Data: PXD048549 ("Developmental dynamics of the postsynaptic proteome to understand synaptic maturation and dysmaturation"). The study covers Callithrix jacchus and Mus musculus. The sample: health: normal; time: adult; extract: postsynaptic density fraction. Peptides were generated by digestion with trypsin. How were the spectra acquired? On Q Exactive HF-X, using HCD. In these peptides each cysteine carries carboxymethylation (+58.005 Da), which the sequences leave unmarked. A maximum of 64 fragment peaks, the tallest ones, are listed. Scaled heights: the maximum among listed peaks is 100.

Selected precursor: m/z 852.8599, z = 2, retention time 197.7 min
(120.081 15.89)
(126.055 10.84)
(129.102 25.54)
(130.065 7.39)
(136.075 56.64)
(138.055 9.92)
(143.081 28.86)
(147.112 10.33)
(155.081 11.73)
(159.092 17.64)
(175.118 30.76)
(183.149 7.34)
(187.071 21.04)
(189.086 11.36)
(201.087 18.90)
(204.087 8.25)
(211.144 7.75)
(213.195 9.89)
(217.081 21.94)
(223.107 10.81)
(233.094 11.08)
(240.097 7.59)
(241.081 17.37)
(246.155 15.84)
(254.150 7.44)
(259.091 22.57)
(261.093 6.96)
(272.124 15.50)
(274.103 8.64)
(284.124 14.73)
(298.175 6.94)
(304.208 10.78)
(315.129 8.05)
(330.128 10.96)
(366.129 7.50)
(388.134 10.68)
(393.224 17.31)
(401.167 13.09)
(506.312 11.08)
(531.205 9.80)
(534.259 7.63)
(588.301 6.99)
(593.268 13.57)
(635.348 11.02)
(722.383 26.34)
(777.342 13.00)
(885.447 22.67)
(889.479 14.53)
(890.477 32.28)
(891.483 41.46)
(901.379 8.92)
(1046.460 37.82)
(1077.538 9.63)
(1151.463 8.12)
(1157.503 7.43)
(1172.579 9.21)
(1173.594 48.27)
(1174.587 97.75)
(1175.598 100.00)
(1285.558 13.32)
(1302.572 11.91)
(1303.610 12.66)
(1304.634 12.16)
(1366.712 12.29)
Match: SEGEQQCYSELFAR - very strong
Mods: only the fixed ones; Chemical formula: C71H105N19O28S; Calculated mass: 1703.7097 Da; Precursor error: -2.6 ppm; Matched intensity: 29%; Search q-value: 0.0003; Protein match: RALBP1 associated Eps domain containing 2 (REPS2, A0A2R8MF27); Position in protein: 23-36; Species: Callithrix jacchus; Neutral mass: 1703.705 Da; Residues the ladder does not order: S1-E2
What each peak is:
(120.081 15.89) (immonium F)
(126.055 10.84) (unknown)
(129.102 25.54) (unknown)
(130.065 7.39) (unknown)
(136.075 56.64) (immonium Y)
(138.055 9.92) (unknown)
(143.081 28.86) (unknown)
(147.112 10.33) (unknown)
(155.081 11.73) (unknown)
(159.092 17.64) (unknown)
(175.118 30.76) (y1)
(183.149 7.34) (unknown)
(187.071 21.04) (unknown)
(189.086 11.36) (a2)
(201.087 18.90) (unknown)
(204.087 8.25) (unknown)
(211.144 7.75) (unknown)
(213.195 9.89) (unknown)
(217.081 21.94) (b2)
(223.107 10.81) (unknown)
(233.094 11.08) (unknown)
(240.097 7.59) (unknown)
(241.081 17.37) (unknown)
(246.155 15.84) (y2)
(254.150 7.44) (unknown)
(259.091 22.57) (unknown)
(261.093 6.96) (unknown)
(272.124 15.50) (unknown)
(274.103 8.64) (b3)
(284.124 14.73) (unknown)
(298.175 6.94) (unknown)
(304.208 10.78) (unknown)
(315.129 8.05) (int(GEQ))
(330.128 10.96) (unknown)
(366.129 7.50) (unknown)
(388.134 10.68) (unknown)
(393.224 17.31) (y3)
(401.167 13.09) (unknown)
(506.312 11.08) (y4)
(531.205 9.80) (b5)
(534.259 7.63) (unknown)
(588.301 6.99) (unknown)
(593.268 13.57) (unknown)
(635.348 11.02) (y5)
(722.383 26.34) (y6)
(777.342 13.00) (unknown)
(885.447 22.67) (y7)
(889.479 14.53) (unknown)
(890.477 32.28) (unknown)
(891.483 41.46) (unknown)
(901.379 8.92) (unknown)
(1046.460 37.82) (y8)
(1077.538 9.63) (unknown)
(1151.463 8.12) (unknown)
(1157.503 7.43) (y9-NH3)
(1172.579 9.21) (unknown)
(1173.594 48.27) (unknown)
(1174.587 97.75) (unknown)
(1175.598 100.00) (unknown)
(1285.558 13.32) (y10-NH3)
(1302.572 11.91) (y10)
(1303.610 12.66) (unknown)
(1304.634 12.16) (unknown)
(1366.712 12.29) (unknown)